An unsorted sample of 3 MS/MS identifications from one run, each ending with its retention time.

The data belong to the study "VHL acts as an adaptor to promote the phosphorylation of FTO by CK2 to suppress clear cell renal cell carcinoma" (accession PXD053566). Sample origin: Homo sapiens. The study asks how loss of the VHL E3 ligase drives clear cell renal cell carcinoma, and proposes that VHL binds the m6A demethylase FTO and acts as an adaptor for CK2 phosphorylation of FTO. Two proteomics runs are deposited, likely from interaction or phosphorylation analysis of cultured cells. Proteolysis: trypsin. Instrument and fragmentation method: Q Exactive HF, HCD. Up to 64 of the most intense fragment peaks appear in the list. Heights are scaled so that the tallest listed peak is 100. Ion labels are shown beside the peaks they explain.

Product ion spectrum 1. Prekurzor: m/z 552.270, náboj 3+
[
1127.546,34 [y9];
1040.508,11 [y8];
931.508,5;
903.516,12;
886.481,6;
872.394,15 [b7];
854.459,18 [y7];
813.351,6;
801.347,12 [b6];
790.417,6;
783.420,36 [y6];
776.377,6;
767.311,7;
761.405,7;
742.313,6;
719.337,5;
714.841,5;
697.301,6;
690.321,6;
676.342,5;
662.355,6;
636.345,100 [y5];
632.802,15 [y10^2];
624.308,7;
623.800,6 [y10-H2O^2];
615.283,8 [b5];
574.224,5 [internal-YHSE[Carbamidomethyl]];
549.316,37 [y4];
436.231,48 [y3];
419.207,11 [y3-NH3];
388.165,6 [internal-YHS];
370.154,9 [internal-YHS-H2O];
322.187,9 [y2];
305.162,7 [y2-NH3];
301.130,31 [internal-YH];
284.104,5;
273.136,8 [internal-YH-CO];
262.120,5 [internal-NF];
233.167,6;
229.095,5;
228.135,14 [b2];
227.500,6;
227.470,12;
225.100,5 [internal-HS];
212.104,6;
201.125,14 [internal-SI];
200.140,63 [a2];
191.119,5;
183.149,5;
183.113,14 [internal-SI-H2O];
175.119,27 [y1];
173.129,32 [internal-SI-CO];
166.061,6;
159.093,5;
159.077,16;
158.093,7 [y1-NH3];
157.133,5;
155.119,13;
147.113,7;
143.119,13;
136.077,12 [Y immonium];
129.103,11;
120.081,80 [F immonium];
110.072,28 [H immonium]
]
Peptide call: NLYHSE[Carbamidomethyl]AFSINFR
Reliability: 90%
Could also be: -
Retention time: 21.2 min

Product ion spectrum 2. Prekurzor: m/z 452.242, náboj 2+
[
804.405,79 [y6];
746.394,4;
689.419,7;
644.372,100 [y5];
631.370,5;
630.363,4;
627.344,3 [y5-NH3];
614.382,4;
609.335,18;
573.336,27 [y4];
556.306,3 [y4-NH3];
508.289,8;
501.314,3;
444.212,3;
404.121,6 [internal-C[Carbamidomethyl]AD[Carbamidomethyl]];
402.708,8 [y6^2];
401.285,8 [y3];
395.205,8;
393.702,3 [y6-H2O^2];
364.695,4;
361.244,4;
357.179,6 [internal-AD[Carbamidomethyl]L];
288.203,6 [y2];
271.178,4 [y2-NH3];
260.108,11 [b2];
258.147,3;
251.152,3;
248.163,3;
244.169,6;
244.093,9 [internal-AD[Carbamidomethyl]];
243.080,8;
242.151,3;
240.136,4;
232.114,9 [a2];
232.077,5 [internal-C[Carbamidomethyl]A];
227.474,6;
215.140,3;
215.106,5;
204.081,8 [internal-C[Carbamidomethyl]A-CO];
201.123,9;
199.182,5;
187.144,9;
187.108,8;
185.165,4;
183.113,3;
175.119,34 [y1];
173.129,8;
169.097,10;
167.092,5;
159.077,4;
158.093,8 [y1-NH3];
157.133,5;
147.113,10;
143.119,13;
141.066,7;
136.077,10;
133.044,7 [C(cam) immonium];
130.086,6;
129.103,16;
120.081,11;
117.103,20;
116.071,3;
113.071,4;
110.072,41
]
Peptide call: VC[Carbamidomethyl]AD[Carbamidomethyl]LIR
Reliability: 90%
Could also be: -
Retention time: 16.0 min

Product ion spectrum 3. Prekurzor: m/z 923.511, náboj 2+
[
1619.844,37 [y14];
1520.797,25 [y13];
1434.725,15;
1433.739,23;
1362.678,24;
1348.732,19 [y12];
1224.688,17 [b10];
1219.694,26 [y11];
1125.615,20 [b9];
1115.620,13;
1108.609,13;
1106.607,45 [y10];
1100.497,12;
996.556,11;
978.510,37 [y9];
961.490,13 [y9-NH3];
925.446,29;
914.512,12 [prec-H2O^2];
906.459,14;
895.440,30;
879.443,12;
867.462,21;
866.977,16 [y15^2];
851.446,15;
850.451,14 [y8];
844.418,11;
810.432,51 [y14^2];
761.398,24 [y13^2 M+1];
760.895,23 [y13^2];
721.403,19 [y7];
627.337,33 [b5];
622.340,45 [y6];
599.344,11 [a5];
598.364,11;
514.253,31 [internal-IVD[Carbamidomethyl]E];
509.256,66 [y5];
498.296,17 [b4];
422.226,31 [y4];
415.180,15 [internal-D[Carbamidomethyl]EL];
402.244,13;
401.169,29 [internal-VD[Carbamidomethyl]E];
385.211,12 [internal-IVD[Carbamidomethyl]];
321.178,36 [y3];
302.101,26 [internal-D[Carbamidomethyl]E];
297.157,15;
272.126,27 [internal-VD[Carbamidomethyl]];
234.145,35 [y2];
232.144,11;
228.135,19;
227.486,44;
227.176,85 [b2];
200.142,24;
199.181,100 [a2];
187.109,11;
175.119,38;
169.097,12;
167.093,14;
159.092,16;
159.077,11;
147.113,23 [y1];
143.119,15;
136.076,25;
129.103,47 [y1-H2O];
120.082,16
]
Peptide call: IIVD[Carbamidomethyl]ELKQEVISTSSK
Reliability: 90%
Could also be: -
Retention time: 19.5 min